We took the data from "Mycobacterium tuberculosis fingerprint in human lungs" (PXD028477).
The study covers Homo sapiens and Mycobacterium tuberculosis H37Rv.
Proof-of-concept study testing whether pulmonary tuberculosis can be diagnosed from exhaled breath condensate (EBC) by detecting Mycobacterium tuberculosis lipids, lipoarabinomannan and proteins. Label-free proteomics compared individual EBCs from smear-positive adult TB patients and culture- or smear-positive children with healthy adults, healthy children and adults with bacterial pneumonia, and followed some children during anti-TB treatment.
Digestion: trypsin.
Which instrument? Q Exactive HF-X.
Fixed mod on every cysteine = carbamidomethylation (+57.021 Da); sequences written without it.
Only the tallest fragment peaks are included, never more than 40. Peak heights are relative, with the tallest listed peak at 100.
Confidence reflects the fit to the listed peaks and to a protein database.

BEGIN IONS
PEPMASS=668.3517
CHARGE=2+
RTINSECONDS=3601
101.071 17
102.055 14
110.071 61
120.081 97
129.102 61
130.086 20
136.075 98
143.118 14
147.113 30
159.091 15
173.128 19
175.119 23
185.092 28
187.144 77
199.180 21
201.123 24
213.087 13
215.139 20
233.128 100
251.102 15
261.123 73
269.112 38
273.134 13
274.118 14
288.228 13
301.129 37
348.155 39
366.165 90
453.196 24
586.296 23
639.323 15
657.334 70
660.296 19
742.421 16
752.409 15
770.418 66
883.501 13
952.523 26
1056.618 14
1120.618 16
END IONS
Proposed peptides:
1. HYTIAALLSPYS: near certain
Modifications: none
Chemical formula: C63H94N14O18
Theoretical neutral mass: 1334.6871 Da
Explained intensity: 71%
Bond coverage: 7 of 11
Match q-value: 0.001
Taxon: Bos taurus
Observed mass: 1334.689 Da
Cleavage: one end was not made by the enzyme
Residues the ladder does not order: H1-Y2, T3-A5, Y11-S12
Peak identities: 269.112 y2; 366.165 y3; 453.196 y4; 301.129 b2; 586.296 b5; 657.334 b6; 770.418 b7; 883.501 b8; 251.102 y2-H2O; 348.155 y3-H2O; 639.323 b6-H2O; 752.409 b7-H2O; 952.523 b9-H2O; 273.134 a2; 742.421 a7; 173.128 internal LS-CO; 185.092 internal SP; 187.144 internal TI-CO; 201.123 internal LS; 215.139 internal TI; 233.128 internal PY-CO; 261.123 internal PY; 110.071 imm H; 136.075 imm Y